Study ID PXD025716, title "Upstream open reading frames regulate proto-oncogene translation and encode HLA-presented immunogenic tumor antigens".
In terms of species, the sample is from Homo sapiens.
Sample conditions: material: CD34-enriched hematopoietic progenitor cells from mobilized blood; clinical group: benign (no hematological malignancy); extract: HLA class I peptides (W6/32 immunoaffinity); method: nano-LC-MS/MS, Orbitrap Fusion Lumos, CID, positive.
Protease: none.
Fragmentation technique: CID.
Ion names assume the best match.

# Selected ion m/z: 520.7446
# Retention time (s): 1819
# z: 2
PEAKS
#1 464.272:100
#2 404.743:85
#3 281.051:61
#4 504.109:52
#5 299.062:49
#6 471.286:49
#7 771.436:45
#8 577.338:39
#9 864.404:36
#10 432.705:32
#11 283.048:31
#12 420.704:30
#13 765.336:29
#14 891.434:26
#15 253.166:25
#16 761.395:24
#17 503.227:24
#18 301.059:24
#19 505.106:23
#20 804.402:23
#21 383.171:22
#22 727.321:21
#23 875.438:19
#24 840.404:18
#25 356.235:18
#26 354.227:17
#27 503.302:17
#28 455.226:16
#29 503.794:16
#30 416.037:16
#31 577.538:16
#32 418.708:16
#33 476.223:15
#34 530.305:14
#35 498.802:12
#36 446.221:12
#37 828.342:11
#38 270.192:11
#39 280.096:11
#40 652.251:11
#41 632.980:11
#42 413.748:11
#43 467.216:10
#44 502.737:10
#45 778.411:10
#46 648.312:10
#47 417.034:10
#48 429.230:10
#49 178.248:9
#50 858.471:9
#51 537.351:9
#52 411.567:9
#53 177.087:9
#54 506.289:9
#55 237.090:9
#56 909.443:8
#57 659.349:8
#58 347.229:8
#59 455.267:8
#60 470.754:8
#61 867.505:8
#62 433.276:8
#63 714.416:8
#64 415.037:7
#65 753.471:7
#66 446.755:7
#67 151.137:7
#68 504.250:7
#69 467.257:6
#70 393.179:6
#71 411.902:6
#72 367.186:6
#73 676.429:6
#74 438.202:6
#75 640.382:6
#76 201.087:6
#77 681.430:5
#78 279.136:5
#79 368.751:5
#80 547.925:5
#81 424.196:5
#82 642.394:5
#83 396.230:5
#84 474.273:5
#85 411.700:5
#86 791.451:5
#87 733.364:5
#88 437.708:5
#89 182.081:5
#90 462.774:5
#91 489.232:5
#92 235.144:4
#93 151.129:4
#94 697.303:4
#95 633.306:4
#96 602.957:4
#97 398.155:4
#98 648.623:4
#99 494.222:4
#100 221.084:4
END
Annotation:
280.10 → y2 +NM(ox)
393.18 → y3 +L
648.31 → b6
761.40 → b7 +L
875.44 → b8 +N
476.22 → y8-H2O++
Candidate sequences:
* ARFEGSLNM(ox), probability 0.90
Modified residues: oxidation on M9 | Chemical formula: C43H69N13O15S | Monoisotopic mass: 1039.4757 Da | Intensity explained: 6% | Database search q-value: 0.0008 | Organism: Homo sapiens | Stretches of unproven order: A1-S6
Probable co-eluting peptide: AEIGRNYSM (2+), giving b2 201.09, y2 237.09, y6 727.32, b7 804.40, y7 840.40, b8 891.43